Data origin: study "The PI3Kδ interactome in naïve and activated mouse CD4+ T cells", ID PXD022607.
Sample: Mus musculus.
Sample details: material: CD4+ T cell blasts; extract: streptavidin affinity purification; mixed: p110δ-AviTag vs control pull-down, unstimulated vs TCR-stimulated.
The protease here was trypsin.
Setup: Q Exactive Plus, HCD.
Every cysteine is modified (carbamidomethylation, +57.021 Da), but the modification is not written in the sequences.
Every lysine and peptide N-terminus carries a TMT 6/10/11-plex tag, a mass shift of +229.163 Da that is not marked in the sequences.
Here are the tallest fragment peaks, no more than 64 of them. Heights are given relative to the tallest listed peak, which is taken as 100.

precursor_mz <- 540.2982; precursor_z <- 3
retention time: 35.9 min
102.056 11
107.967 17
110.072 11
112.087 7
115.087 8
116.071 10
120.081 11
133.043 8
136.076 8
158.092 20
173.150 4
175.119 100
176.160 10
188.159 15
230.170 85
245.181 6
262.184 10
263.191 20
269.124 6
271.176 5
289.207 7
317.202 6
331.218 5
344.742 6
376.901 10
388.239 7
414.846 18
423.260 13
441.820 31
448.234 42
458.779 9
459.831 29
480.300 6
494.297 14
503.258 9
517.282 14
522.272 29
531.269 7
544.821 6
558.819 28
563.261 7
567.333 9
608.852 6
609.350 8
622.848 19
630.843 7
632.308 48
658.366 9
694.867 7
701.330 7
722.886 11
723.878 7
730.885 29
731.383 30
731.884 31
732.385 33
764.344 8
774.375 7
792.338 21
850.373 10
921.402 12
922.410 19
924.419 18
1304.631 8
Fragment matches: 175.119 -> y1+, 503.258 -> y4+, 774.375 -> y7+, 630.843 -> y9++, 423.260 -> b3++, 458.779 -> b4++, 494.297 -> b5++, 558.819 -> b6++, 622.848 -> b7++, 658.366 -> b8++, 722.886 -> b9++, 158.092 -> y1-NH3+, 331.218 -> a1+, 102.056 -> immonium E, 112.087 -> immonium R-NH3, 230.170 -> cleaved tag
Rank 1: EKEAAEQAER
Certainty: 99%
Other possibilities: none in contention
Modifications: only the fixed ones
Elemental formula: C62[13C]8H117N17[15N]2O24
Intensity explained: 34%
Cleavages seen: 8 of 9
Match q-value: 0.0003